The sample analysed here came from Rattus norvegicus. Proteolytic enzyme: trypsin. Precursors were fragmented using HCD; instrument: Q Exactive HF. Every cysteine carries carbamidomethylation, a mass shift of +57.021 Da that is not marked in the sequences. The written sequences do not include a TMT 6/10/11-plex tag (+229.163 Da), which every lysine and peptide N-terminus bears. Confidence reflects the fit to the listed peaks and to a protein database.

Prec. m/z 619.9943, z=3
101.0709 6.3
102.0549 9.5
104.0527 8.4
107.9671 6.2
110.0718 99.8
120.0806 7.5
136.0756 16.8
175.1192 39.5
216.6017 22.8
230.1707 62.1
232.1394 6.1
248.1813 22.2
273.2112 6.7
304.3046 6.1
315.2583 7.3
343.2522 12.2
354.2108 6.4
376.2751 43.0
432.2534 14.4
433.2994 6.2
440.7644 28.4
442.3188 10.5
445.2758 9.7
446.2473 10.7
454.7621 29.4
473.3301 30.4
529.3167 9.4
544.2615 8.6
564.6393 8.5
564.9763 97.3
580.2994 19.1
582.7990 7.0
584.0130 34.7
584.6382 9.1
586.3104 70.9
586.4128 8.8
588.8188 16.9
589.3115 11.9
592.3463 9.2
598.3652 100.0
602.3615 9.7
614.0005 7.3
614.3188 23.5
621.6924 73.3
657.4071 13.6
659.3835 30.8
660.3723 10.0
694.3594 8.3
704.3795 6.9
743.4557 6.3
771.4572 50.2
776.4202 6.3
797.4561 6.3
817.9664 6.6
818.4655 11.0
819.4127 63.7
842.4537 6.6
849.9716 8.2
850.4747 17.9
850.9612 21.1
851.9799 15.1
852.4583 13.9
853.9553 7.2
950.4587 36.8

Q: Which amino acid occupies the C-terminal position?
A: Arginine (R)

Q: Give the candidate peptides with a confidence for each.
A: LVSQNHMCGGSIIGR - confident, 99%

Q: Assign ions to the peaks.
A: 101.0709 -> immonium Q; 104.0527 -> immonium M; 110.0718 -> immonium H; 175.1192 -> y1; 230.1707 -> cleaved tag; 232.1394 -> y2; 315.2583 -> a1; 343.2522 -> b1; 442.3188 -> b2; 446.2473 -> b6-NH3++; 454.7621 -> b6++; 544.2615 -> y10++; 602.3615 -> y6; 614.3188 -> p-NH3+++; 657.4071 -> b4; 659.3835 -> y7; 743.4557 -> a5; 771.4572 -> b5; 819.4127 -> y8; 950.4587 -> y9